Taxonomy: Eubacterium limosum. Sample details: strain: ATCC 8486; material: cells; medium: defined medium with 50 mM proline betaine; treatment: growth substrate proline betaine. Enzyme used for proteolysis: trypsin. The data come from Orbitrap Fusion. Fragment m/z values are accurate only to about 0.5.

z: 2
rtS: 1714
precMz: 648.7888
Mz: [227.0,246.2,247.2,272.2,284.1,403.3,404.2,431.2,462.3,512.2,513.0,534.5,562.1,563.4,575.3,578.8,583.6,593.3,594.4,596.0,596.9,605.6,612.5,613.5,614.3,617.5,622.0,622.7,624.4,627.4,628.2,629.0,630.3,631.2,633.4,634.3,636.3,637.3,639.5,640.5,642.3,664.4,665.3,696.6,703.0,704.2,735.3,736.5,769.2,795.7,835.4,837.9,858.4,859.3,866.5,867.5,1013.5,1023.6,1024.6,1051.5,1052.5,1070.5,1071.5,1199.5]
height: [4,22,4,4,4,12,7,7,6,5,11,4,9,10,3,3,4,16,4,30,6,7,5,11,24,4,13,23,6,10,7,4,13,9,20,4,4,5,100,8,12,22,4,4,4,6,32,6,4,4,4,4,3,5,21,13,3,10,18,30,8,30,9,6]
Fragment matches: [(246.2, "y2 +AR"), (462.3, "y4 +TD"), (593.3, "y5 +M"), (664.4, "y6 +A"), (735.3, "y7 +A"), (866.5, "y8 +M"), (1013.5, "y9 +F"), (1070.5, "y10 +G"), (1199.5, "y11 +E"), (227.0, "b2 +PE"), (284.1, "b3 +G"), (431.2, "b4 +F"), (562.1, "b5 +M"), (633.4, "b6 +A"), (704.2, "b7 +A"), (835.4, "b8 +M"), (1051.5, "b10 +TD"), (575.3, "y5-18"), (403.3, "a4"), (639.5, "parent-18^2+"), (594.4, "y5 iso1"), (634.3, "b6 iso1"), (665.3, "y6 iso1"), (736.5, "y7 iso1"), (867.5, "y8 iso1"), (1071.5, "y10 iso1")]
Leading candidate: PEGFMAAMTDAR
Confidence in the match: 99%
Competing matches: none in contention
Modifications: none
Molecular formula: C54H85N15O18S2
Precursor error: -0.6 ppm
Explained intensity: 56%